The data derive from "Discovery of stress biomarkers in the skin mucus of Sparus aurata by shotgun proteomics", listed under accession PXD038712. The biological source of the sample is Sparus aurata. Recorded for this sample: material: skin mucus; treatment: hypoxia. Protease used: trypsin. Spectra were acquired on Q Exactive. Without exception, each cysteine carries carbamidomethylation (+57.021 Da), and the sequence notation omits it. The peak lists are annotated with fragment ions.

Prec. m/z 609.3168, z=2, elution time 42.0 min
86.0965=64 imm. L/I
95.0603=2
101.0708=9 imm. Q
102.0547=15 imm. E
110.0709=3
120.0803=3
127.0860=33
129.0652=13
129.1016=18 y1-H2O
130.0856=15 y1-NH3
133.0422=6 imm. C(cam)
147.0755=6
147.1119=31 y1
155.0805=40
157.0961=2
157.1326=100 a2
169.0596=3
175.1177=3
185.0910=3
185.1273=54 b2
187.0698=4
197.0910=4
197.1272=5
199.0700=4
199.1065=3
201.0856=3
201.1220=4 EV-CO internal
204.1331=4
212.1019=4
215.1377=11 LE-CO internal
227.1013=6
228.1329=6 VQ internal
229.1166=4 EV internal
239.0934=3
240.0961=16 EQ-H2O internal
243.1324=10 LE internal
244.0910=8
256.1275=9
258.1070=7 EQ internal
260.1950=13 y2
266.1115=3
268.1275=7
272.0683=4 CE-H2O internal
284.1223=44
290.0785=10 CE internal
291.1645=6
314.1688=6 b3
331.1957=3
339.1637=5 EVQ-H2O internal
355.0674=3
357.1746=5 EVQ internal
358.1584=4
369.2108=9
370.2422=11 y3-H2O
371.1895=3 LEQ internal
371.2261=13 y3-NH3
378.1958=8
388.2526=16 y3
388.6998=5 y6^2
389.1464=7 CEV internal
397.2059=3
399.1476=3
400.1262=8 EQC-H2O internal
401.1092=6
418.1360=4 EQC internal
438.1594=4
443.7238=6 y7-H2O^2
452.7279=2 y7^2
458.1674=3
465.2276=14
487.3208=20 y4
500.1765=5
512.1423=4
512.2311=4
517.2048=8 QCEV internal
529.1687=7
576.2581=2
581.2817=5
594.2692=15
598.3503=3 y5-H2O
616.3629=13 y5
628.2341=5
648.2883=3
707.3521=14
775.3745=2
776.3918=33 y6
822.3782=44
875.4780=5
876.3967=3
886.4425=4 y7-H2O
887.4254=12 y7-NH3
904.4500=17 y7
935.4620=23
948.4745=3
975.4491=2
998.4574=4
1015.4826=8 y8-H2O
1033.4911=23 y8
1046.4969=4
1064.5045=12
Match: ALEQCEVQIK (90%)
Mods: only the fixed ones | Cleavages seen: 8 of 9 | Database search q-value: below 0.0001 | Protein match: Envoplakin-like (LOC115575925, A0A671U1Y1) | Protein's organism: Sparus aurata | Order taken from the database: A1-L2